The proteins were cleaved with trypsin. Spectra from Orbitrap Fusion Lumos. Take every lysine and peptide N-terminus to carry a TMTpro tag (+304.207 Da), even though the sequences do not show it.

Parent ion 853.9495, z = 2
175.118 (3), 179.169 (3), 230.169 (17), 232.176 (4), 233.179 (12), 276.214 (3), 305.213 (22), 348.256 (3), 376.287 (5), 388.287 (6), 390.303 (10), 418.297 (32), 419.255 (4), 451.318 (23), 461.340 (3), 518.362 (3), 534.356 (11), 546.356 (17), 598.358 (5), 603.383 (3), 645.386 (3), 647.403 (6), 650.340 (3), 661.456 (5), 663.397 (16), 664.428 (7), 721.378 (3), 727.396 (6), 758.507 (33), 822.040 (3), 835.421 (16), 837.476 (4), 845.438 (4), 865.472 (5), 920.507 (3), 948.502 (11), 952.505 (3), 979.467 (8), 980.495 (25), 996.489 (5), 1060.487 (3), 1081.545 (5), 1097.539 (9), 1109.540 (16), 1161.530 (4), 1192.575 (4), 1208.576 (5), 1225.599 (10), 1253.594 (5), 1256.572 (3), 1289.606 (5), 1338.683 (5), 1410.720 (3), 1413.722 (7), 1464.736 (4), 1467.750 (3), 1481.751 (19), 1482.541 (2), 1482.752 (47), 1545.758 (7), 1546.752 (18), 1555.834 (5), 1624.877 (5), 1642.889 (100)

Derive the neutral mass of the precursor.
M = (m/z − 1.00728) × 2 = 1705.884 Da.

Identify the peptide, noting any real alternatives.
1. LQTW[+31.9898]DEM[+15.9949]K, 90%

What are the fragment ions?
305.21: tag ion | 390.30: a1 | 418.30: b1 | 451.32: y1 | 518.36: a2 | 534.36: y2-64 | 546.36: b2 | 598.36: y2 | 647.40: b3 | 663.40: y3-64 | 727.40: y3 | 837.48: a4 | 845.44: prec-17(2+) | 865.47: b4 | 952.51: a5 | 980.50: b5 | 996.49: y5-64 | 1060.49: y5 | 1081.55: a6 | 1097.54: y6-64 | 1109.54: b6 | 1161.53: y6 | 1192.58: b7-64 | 1225.60: y7-64 | 1256.57: b7 | 1289.61: y7

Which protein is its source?
Antiviral innate immune response receptor RIG-I (Rigi, Q6Q899), residues 769 to 776.

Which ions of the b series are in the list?
b1, b2, b3, b4, b5, b6 and b7.

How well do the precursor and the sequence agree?
We calculate m/z 853.9494, so the error is +0.1 ppm.

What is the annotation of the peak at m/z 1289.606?
m/z 1289.606 is identified as y7, representing the last 7 residues (QTWDEMK), charge 1+.